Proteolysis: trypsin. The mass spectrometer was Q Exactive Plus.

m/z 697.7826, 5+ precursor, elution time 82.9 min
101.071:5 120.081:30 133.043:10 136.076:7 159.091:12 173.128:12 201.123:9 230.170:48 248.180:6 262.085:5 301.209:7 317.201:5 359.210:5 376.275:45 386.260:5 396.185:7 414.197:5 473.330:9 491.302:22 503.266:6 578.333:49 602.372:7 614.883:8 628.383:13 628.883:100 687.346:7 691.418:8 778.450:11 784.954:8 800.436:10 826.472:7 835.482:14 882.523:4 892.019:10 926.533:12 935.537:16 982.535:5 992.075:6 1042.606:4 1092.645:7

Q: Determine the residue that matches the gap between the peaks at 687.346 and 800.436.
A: Taking the difference yields 113.090, in agreement with leucine or isoleucine (L/I), residue mass 113.084.

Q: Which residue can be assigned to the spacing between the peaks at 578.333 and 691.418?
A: Delta = 113.085; match: leucine or isoleucine (L/I) (residue mass 113.084).

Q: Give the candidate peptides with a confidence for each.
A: (tmt)-ESGPSLVK(tmt)PSQTLSLTC(cam)TASGFSLSDK(tmt) 99%

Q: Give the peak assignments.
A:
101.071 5 Q immonium
120.081 30 F immonium
133.043 10 C(cam) immonium
136.076 7 unknown
159.091 12 unknown
173.128 12 SL-CO internal
201.123 9 SL internal
230.170 48 cleaved tag
248.180 6 unknown
262.085 5 TC(cam) internal
301.209 7 unknown
317.201 5 unknown
359.210 5 b1+
376.275 45 y1+
386.260 5 unknown
396.185 7 unknown
414.197 5 PSQT internal
473.330 9 unknown
491.302 22 y2+
503.266 6 b3+
578.333 49 y3+
602.372 7 unknown
614.883 8 unknown
628.383 13 unknown
628.883 100 b8++
687.346 7 b5+
691.418 8 y4+
778.450 11 y5+
784.954 8 b11++
800.436 10 b6+
826.472 7 b12-H2O++
835.482 14 b12++
882.523 4 unknown
892.019 10 b13++
926.533 12 b14-H2O++
935.537 16 b14++
982.535 5 y7+
992.075 6 b15++
1042.606 4 b16++
1092.645 7 unknown